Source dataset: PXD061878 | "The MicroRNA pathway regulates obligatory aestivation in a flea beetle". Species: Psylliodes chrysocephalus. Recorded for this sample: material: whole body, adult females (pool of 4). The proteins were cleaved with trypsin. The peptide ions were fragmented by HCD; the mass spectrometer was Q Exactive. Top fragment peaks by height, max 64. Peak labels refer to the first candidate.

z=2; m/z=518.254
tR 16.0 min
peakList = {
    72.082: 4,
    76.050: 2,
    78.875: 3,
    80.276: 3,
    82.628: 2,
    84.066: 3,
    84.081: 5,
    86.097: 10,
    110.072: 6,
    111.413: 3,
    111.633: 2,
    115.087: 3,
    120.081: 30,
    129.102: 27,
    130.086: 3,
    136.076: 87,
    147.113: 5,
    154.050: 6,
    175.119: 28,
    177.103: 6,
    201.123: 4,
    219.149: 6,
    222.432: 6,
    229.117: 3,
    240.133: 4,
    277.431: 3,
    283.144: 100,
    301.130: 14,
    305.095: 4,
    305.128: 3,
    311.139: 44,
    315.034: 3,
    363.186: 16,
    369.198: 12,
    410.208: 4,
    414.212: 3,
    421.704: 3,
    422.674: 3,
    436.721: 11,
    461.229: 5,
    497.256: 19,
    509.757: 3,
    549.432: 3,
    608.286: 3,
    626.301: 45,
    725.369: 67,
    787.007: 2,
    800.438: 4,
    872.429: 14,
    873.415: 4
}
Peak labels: imm V 72.08, imm H 110.07, imm F 120.08, imm Y 136.08, y1 175.12, internal-VE-CO 201.12, internal-VE 229.12, a2 283.14, b2 311.14, y6²⁺ 363.19, y3 369.20, b3 410.21, y7²⁺ 436.72, y4 497.26, y5-H2O 608.29, y5 626.30, y6 725.37, y7 872.43
Ranked matches: {"YFVEQGHR": "firm"}
PTMs: none; Elemental formula: C47H66N14O13; Calculated mass: 1034.4934 Da; Share of listed intensity explained: 76%; Bonds covered: 6 of 7; Measured neutral mass: 1034.493 Da